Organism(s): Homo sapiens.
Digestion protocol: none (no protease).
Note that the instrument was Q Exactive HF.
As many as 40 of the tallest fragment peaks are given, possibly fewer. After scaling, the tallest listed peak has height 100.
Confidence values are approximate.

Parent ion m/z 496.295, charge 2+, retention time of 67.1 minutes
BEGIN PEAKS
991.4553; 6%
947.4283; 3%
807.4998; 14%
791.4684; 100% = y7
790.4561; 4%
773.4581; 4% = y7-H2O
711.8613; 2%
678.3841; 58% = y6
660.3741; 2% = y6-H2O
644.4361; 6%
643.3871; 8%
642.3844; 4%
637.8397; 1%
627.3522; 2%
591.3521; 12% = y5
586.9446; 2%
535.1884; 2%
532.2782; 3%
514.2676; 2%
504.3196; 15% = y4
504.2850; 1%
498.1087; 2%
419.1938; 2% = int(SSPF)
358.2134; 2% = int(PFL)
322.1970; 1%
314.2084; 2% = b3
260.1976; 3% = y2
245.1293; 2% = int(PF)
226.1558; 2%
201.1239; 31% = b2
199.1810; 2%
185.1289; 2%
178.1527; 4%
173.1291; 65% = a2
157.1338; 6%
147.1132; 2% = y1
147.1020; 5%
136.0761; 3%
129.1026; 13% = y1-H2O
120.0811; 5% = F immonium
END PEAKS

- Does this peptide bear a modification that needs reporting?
  The answer is no.

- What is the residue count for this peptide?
  9 residues in total.

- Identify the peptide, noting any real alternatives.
  SLLSSPFLK, 99%